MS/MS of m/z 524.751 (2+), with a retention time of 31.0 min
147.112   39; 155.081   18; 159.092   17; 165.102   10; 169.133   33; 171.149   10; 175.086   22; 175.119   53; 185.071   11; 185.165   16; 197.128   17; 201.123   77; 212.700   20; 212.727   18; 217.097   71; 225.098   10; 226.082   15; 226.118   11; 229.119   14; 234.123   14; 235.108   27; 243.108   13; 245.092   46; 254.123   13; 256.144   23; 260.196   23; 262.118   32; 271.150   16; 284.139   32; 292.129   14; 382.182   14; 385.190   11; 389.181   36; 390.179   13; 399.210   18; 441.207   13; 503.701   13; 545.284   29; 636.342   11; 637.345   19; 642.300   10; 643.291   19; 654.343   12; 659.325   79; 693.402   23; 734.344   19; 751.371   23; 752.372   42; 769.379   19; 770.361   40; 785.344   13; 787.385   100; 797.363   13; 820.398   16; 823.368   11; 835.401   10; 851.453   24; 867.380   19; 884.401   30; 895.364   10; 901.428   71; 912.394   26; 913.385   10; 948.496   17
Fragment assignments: 787.39: y6+ | 659.33: y5+ | 901.43: y7+ | 245.09: b2-NH3+ | 770.36: y6-NH3+ | 389.18: y3+ | 262.12: b2+ | 884.40: y7-NH3+ | 545.28: y4+ | 769.38: y6-H2O+ | 643.29: b5-NH3+ | 399.21: internal QNR | 159.09: imm. W | 234.12: a2+ | 292.13: y2+ | 390.18: b3+ | 385.19: y6-H2O++
Proposed peptides:
1. FNQNRPWS, probability 0.99
PTMs: none; Bond coverage: 6 of 7; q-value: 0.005; From protein: Mediator of RNA polymerase II transcription subunit 1 (MED1, Q15648); Organism: Homo sapiens; Observed mass: 1047.487 Da

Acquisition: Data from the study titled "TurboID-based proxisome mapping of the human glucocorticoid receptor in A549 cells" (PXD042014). Derived from Homo sapiens. The sample: strain: A549; material: cells; extract: streptavidin pull-down of biotinylated proteins. Proteins were subjected to digestion with trypsin. MS instrument: Q Exactive HF | fragmentation: HCD.